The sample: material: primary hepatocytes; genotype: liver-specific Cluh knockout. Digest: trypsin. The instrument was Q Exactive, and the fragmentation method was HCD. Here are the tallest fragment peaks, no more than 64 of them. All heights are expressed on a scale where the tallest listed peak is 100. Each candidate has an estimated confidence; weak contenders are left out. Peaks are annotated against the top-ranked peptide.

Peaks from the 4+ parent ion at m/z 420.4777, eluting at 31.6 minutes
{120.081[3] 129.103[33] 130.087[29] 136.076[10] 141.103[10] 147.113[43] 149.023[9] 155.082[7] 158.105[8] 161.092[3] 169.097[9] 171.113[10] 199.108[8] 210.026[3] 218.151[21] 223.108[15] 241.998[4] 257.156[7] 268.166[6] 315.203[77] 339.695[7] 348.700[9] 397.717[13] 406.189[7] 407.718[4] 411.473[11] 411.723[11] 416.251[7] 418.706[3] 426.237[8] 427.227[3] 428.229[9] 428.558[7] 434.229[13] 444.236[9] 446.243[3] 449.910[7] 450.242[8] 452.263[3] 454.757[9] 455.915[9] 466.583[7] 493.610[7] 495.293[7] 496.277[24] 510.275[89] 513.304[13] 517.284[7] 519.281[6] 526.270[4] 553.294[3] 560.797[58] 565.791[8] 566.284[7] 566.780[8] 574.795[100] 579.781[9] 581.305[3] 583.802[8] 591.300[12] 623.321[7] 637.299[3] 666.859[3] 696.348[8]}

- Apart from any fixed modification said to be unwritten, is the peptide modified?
  No, there is none to report.

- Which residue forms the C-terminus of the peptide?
  Residue: lysine (K).

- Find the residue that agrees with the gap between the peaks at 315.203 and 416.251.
  Measured gap 101.048 versus residue mass 101.048: a match to threonine (T).

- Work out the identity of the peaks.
  147.113 -> y_1+ +K, 218.151 -> y_2+ +A, 315.203 -> y_3+ +P, 158.105 -> y_3++, 416.251 -> y_4+ +T, 513.304 -> y_5+ +P, 257.156 -> y_5++, 434.229 -> y_8++ +PQE, 455.915 -> y_12+++, 493.610 -> y_13+++ +I, 517.284 -> y_14+++ +A, 519.281 -> b_9++, 583.802 -> b_10++ +E, 129.103 -> y_1-H2O+, 130.087 -> y_1-NH3+, 495.293 -> y_5-H2O+, 496.277 -> y_5-NH3+, 452.263 -> b_4-H2O+, 581.305 -> b_5-H2O+, 397.717 -> b_7-H2O++, 446.243 -> b_8-H2O++, 510.275 -> b_9-H2O++, 574.795 -> b_10-H2O++, 623.321 -> b_11-H2O++, 141.103 -> internal-PA-CO, 169.097 -> internal-PA, 171.113 -> internal-PT-CO, 199.108 -> internal-PT

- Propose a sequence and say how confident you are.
  * EAIREGRPQEPTPAK, probability 0.99

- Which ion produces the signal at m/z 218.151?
  Assignment for m/z 218.151: y_2+, i.e. the last 2 residues (AK), charge 1+.

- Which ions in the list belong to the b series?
  b9 and b10.

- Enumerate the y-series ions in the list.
  y1, y2, y3, y4, y5, y8, y12, y13 and y14.